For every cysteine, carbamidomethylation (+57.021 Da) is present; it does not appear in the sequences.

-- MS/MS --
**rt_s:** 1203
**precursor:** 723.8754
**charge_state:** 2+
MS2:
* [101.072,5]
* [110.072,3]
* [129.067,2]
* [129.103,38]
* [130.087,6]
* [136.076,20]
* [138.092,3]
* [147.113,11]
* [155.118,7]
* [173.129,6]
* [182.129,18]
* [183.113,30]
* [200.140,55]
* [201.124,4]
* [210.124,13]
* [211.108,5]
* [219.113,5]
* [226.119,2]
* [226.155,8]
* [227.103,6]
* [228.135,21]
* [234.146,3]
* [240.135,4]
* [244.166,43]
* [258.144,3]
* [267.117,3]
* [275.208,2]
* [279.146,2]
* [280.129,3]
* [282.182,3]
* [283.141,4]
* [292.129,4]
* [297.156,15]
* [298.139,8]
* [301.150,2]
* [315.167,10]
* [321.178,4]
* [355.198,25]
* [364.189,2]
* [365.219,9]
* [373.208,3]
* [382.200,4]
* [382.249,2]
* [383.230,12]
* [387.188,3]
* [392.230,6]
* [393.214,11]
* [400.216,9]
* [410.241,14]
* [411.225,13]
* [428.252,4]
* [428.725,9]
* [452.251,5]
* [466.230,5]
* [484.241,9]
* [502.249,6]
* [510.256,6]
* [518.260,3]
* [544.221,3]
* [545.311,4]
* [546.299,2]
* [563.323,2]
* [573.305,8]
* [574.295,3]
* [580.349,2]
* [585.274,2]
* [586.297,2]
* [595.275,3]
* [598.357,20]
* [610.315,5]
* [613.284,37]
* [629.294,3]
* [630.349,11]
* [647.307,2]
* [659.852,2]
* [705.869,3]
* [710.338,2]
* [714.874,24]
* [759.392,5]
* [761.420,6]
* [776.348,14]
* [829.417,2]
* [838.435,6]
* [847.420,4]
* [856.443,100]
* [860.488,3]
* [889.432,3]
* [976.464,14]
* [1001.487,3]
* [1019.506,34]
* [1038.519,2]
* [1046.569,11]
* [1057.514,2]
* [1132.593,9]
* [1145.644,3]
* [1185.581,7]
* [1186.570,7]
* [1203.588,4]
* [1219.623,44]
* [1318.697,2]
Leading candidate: QVSLYPEKEEPK [very high]
PTMs: none | Chemical formula: C65H103N15O22 | Calculated monoisotopic mass: 1445.7402 Da | Backbone bonds with an ion: 11 of 11 | Measured neutral mass: 1445.736 Da | Residues the ladder does not order: none
Assignments: y1 +K (147.11) | y2 +P (244.17) | y3 +E (373.21) | y4 +E (502.25) | y5 +K (630.35) | y6 +E (759.39) | y7 +P (856.44) | y7^2 (428.73) | y8 +Y (1019.51) | y8^2 (510.26) | y9 +L (1132.59) | y10 +S (1219.62) | y10^2 (610.32) | y11 +V (1318.70) | y11^2 (659.85) | b2 +QV (228.14) | b3 +S (315.17) | b4 +L (428.25) | b10 (1203.59) | y1-18 (129.10) | y1-17 (130.09) | y2-18 (226.16) | y3-18 (355.20) | y4-18 (484.24) | y7-18 (838.44) | y8-18 (1001.49) | b2-18 (210.12) | b2-17 (211.11) | b3-18 (297.16) | b3-17 (298.14) | b4-18 (410.24) | b4-17 (411.23) | b5-18 (573.31) | b5-17 (574.30) | b9-17 (1057.51) | b10-18 (1185.58) | b10-17 (1186.57) | a1 (101.07) | a2 (200.14) | precursor-18^2 (714.87) | internal-SL-28 (173.13) | internal-SL-18 (183.11) | internal-SL (201.12) | internal-PE (227.10) | internal-EK-18 (240.14) | internal-EK (258.14) | internal-SLY (364.19) | internal-EKE (387.19) | internal-YPEK (518.26) | internal-PEKEE (613.28) | internal-PEKEEP (710.34) | immonium Y (136.08)

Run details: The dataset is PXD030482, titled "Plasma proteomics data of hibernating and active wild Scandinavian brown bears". organism=Ursus arctos arctos. Protease used: trypsin. Note that the data were acquired on Q Exactive HF with HCD fragmentation.